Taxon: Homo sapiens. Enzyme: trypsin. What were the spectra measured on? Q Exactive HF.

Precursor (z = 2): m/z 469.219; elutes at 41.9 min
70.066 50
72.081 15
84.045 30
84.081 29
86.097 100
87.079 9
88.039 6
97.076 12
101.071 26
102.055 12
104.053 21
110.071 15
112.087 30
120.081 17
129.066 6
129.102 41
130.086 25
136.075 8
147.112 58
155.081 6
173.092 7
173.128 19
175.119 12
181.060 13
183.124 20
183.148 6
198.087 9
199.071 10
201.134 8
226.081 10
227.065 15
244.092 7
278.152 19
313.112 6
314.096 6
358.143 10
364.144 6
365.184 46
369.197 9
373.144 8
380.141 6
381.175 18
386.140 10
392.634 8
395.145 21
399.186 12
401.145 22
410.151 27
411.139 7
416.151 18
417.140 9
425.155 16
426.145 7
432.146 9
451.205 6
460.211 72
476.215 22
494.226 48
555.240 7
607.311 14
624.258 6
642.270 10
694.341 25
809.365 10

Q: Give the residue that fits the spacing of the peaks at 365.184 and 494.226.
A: Spacing 129.042 -> glutamate (E), residue mass 129.043.

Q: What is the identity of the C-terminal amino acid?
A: Lysine, symbol K.

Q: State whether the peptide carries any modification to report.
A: No.

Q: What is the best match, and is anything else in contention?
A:
* QDSLESMK | 0.99

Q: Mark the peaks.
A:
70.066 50 ?
72.081 15 ?
84.045 30 immonium E-H2O
84.081 29 immonium K-NH3
86.097 100 immonium L/I
87.079 9 ?
88.039 6 immonium D
97.076 12 ?
101.071 26 a1
102.055 12 immonium E
104.053 21 immonium M
110.071 15 ?
112.087 30 ?
120.081 17 ?
129.066 6 ?
129.102 41 y1-H2O
130.086 25 y1-NH3
136.075 8 ?
147.112 58 y1
155.081 6 ?
173.092 7 ?
173.128 19 ?
175.119 12 ?
181.060 13 ?
183.124 20 ?
183.148 6 ?
198.087 9 ?
199.071 10 ?
201.134 8 ?
226.081 10 b2-H2O
227.065 15 b2-NH3
244.092 7 b2
278.152 19 y2
313.112 6 b3-H2O
314.096 6 b3-NH3
358.143 10 ?
364.144 6 ?
365.184 46 y3
369.197 9 ?
373.144 8 ?
380.141 6 ?
381.175 18 ?
386.140 10 ?
392.634 8 ?
395.145 21 ?
399.186 12 ?
401.145 22 ?
410.151 27 ?
411.139 7 ?
416.151 18 ?
417.140 9 ?
425.155 16 ?
426.145 7 ?
432.146 9 ?
451.205 6 ?
460.211 72 precursor-H2O²⁺
476.215 22 y4-H2O
494.226 48 y4
555.240 7 b5-H2O
607.311 14 y5
624.258 6 ?
642.270 10 b6-H2O
694.341 25 y6
809.365 10 y7

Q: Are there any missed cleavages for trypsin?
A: None.